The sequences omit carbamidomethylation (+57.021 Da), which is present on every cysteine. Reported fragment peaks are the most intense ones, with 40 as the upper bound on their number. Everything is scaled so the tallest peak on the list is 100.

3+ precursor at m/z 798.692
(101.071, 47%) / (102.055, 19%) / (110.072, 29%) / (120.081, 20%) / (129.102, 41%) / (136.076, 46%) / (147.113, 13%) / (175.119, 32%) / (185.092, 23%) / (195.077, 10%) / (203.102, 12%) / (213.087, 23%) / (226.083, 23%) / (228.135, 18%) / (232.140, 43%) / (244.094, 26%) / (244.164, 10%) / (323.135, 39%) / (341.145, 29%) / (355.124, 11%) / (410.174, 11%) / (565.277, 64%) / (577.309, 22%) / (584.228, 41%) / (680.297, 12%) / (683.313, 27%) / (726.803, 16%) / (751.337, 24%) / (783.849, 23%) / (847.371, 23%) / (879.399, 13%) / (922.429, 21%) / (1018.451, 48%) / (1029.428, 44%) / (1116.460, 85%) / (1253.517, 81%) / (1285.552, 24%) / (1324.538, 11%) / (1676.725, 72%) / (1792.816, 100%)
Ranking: {"ETQNEVQLQAHSYDAN[Deamidated]GFEGR": "99%"}
Modifications: deamidation on N16; Calculated monoisotopic mass: 2393.0520 Da; Bond coverage: 13 of 20; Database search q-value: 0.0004; Protein: Vacuolar import/degradation Vid27 C-terminal domain-containing protein (Tb08.12O16.390, Q57YE9); Protein positions: 205-225; Species: Trypanosoma brucei
Explained peaks: {"175.119": "y(1)", "232.140": "y(2)", "565.277": "y(5)", "680.297": "y(6)", "751.337": "y(7)", "1029.428": "y(9)", "1116.460": "y(10)", "1253.517": "y(11)", "1324.538": "y(12)", "726.803": "y(13) 2+", "847.371": "y(15) 2+", "1792.816": "y(16)", "1018.451": "y(18) 2+", "683.313": "b(12) 2+", "1676.725": "y(15)-NH3", "213.087": "b(2)-H2O", "341.145": "b(3)-H2O", "584.228": "b(5)-H2O", "102.055": "a(1)", "203.102": "a(2)", "226.083": "internal-NE-H2O", "228.135": "internal-VQ", "244.094": "internal-NE", "101.071": "imm. Q", "110.072": "imm. H", "120.081": "imm. F", "136.076": "imm. Y"}

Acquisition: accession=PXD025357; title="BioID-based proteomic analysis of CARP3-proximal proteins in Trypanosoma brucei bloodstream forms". Sample origin: Trypanosoma brucei. Conditions of this sample: material: cells; time: bloodstream form. Digest: trypsin. The experiment used Q Exactive as its mass spectrometer. Multiply charged fragments may be listed at their singly charged m/z, since the data were charge-deconvoluted.